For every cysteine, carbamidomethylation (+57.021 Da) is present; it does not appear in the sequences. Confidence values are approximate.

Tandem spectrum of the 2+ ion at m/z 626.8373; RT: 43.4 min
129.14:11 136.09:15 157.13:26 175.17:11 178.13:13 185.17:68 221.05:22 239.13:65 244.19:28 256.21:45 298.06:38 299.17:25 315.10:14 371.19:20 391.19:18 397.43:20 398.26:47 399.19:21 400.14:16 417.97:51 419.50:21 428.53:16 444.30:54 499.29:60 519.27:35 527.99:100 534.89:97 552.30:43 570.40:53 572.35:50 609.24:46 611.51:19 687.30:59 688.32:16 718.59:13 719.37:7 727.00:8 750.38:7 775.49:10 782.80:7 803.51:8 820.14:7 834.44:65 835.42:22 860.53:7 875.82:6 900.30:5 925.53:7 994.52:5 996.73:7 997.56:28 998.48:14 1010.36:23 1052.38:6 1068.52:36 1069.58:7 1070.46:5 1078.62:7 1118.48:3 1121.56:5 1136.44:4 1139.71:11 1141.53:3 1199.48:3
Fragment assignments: 175.17 = y1 +R, 444.30 = y4 +PTA, 572.35 = y5 +K, 687.30 = y6 +D, 834.44 = y7 +F, 417.97 = y7^2, 997.56 = y8 +Y, 499.29 = y8^2, 1068.52 = y9 +A, 534.89 = y9^2, 1139.71 = y10 +A, 570.40 = y10^2, 185.17 = b2 +LA, 256.21 = b3 +A, 1078.62 = b10, 1121.56 = y10-18, 391.19 = a4, 157.13 = a2 or y1-18, 136.09 = imm(Y), 688.32 = y6 isotope, 835.42 = y7 isotope, 998.48 = y8 isotope, 1069.58 = y9 isotope
Leading candidate: LAAYFDKPTAR (99%)
Mods: none
Molecular formula: C58H89N15O16
Calculated monoisotopic mass: 1251.6612 Da
Error: -0.9 ppm
Explained intensity: 52%
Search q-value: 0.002
Residues whose order the peaks leave open: P8-A10

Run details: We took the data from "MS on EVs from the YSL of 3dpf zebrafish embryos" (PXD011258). Taxon: Danio rerio. Conditions of this sample: material: extracellular vesicles. The protease used was trypsin. Spectra from LTQ Orbitrap, fragmentation method HCD. Low-resolution MS/MS; allow 0.5 m/z on fragment masses.